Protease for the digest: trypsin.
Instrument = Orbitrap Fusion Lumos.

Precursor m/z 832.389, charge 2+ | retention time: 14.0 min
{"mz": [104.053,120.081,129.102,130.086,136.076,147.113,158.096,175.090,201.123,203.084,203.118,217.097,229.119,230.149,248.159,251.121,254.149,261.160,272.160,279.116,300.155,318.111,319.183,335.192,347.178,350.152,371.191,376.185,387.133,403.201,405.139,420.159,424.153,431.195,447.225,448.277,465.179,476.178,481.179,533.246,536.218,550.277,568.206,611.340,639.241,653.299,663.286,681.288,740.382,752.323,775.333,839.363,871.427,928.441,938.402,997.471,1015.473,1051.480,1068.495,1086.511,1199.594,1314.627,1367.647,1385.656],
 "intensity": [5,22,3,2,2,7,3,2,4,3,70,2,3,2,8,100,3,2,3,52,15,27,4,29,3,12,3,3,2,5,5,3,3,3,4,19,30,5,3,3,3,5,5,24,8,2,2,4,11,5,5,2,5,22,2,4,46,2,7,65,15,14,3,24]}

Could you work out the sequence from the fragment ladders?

The 2+ precursor at m/z 832.389 corresponds to a neutral mass of 1662.763 Da.

y series, read from the C-terminus, starting from water plus a proton (19.018):
y1 147.113: +128.095 = K
y2 248.159: +101.046 = T
y3 335.192: +87.033 = S
y4 448.277: +113.085 = L/I
y5 611.340: +163.063 = Y
y6 740.382: +129.042 = E
y7 871.427: +131.045 = M
y8 928.441: +57.014 = G
y9 1015.473: +87.032 = S
y10 1086.511: +71.038 = A
y11 1199.594: +113.083 = L/I
y12 1314.627: +115.033 = D
y13 1385.656: +71.029 = A
Beyond the last y ion, up to the whole peptide (MH+): 278.11 = a gap that could be F + M

From the N-terminus, the b series, with one proton (1.007) as its origin:
b2 279.116: +278.109 = a gap that could be D + Y, or F + M
b3 350.152: +71.036 = A
b4 465.179: +115.027 = D

These singly charged ions give only part of the sequence: (278.109 Da)ADLASGMEYLSTK. L is written for L/I.

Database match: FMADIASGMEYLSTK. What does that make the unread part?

FM weighs 278.109, for the gap of 278.109.
The peptide's calculated mass is 1662.763 Da.

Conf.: firm
Annotation:
y1 +K 147.113
y2 +T 248.159
y3 +S 335.192
y4 +L 448.277
y5 +Y 611.340
y6 +E 740.382
y7 +M 871.427
y8 +G 928.441
y9 +S 1015.473
y10 +A 1086.511
y11 +I 1199.594
y12 +D 1314.627
y13 +A 1385.656
b2 +FM 279.116
b3 +A 350.152
b4 +D 465.179
y1-H2O 129.102
y1-NH3 130.086
y2-H2O 230.149
y9-H2O 997.471
y10-H2O 1068.495
y13-H2O 1367.647
a2 251.121
int MA-CO 175.090
int LS 201.123
int MA 203.084
int DI 229.119
int IAS-H2O 254.149
int IAS 272.160
int ADI 300.155
int MAD 318.111
int ADIA 371.191
int MEY 424.153
int MADI 431.195
imm(M) 104.053
imm(F) 120.081
imm(Y) 136.076